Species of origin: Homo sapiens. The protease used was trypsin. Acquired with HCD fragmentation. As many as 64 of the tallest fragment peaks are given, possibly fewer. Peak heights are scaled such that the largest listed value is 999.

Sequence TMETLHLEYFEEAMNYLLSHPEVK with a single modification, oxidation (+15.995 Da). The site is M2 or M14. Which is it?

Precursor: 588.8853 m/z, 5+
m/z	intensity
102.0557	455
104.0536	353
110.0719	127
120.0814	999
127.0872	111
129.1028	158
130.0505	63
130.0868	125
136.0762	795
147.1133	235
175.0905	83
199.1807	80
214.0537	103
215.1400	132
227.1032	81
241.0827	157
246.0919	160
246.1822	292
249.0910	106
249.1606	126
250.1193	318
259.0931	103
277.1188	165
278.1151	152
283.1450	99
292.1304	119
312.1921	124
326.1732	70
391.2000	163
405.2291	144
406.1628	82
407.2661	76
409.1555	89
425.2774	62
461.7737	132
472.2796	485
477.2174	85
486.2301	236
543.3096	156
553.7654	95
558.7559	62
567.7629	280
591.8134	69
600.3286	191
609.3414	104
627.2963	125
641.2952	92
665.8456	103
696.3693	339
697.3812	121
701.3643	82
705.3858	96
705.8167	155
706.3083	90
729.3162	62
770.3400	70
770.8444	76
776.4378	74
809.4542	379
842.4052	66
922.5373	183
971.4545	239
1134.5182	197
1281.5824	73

The site turns out to be M2: TM(ox)ETLHLEYFEEAMNYLLSHPEVK. When tested against b8++ at 486.2301, b9++ at 567.7629 and b8 at 971.4545, the placement at M2 holds and the placement at M14 does not.

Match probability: 0.99
Matched peaks: {"120.08": "imm. F", "136.08": "imm. Y", "472.28": "y4", "102.06": "imm. E", "809.45": "y7", "104.05": "imm. M", "696.37": "y6", "250.12": "NY-CO internal", "246.18": "y2", "567.76": "b9++", "971.45": "b8", "486.23": "b8++", "147.11": "y1", "1134.52": "b9", "600.33": "y10++", "922.54": "y8", "277.12": "FE internal", "391.20": "NYL internal", "246.09": "MN internal", "129.10": "y1-H2O", "241.08": "EE-H2O internal", "543.31": "y9++", "705.82": "b11++", "278.12": "NY internal", "405.23": "y7++", "215.14": "TL internal", "461.77": "y8++", "110.07": "imm. H", "130.09": "y1-NH3", "249.09": "b2", "609.34": "y5", "259.09": "EE internal", "665.85": "y11++", "641.30": "b10++", "409.16": "MNY internal", "701.36": "y12++", "406.16": "FEE internal", "227.10": "PE internal", "770.84": "b12++ iso1", "1281.58": "b10", "770.34": "b12++", "326.17": "PEV internal", "591.81": "y10-NH3++", "842.41": "b7", "558.76": "b9-H2O++"}